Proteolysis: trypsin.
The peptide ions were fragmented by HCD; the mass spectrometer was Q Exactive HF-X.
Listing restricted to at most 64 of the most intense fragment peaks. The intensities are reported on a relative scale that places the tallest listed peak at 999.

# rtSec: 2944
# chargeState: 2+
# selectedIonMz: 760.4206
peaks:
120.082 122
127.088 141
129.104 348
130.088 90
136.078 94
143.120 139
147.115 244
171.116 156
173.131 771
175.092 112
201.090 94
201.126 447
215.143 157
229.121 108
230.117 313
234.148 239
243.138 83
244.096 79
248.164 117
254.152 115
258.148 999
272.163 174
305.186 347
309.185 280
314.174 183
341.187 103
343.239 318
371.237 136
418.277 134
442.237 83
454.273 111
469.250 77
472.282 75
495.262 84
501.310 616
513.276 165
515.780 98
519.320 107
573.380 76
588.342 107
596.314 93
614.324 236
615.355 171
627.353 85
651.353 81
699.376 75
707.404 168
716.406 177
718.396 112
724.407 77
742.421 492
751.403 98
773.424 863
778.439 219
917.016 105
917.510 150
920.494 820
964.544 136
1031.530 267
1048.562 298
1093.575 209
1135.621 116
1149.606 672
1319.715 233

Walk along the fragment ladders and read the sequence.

Precursor neutral mass is 1518.827 Da (m/z 760.4206, charge state 2+).

For the y series, read from the C-terminus and start from water plus a proton (19.018):
y1 147.115: +128.097 = K
y2 234.148: +87.033 = S
y3 305.186: +71.038 = A
y5 501.310: +196.124 = maybe P + V; order not shown
y6 615.355: +114.045 = N
y7 716.406: +101.051 = T
y8 773.424: +57.018 = G
y9 920.494: +147.070 = F
y10 1048.562: +128.068 = Q
y11 1149.606: +101.044 = T
y13 1319.715: +170.109 = maybe A + V, or G + L/I; order not shown
Taking the last y ion from MH+ leaves 200.12 = maybe L/I + S, or T + V; order not shown

b series read N-terminus first; origin at a proton (1.007):
b2 201.126: +200.119 = maybe L/I + S, or T + V; order not shown
b3 258.148: +57.022 = G
b4 371.237: +113.089 = L/I
b5 472.282: +101.045 = T

So far the sequence reads [gap 200.119]GLTQFGTN[gap 196.124]ASK, with masses in place of the unread parts. L is written for L/I.

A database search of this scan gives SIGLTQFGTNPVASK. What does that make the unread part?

The gap of 200.119 is SI, calculated 200.116.
The gap of 196.124 is PV, calculated 196.121.
Whole peptide: calculated 1518.804 Da, measured 1518.827.

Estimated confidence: secure, 99%
What each peak is: 120.082 = imm(F) | 129.104 = y(1)-H2O | 130.088 = y(1)-NH3 | 143.120 = int(IG-CO) | 147.115 = y(1) | 171.116 = int(IG) | 173.131 = a(2) | 201.126 = b(2) | 215.143 = int(LT) | 230.117 = int(TQ) | 234.148 = y(2) | 254.152 = int(GLT-H2O) | 258.148 = b(3) | 272.163 = int(GLT) | 305.186 = y(3) | 343.239 = a(4) | 371.237 = b(4) | 454.273 = b(5)-H2O | 472.282 = b(5) | 501.310 = y(5) | 515.780 = y(10)-H2O++ | 615.355 = y(6) | 651.353 = y(13)-H2O++ | 699.376 = y(7)-NH3 | 716.406 = y(7) | 773.424 = y(8) | 920.494 = y(9) | 1031.530 = y(10)-NH3 | 1048.562 = y(10) | 1149.606 = y(11) | 1319.715 = y(13)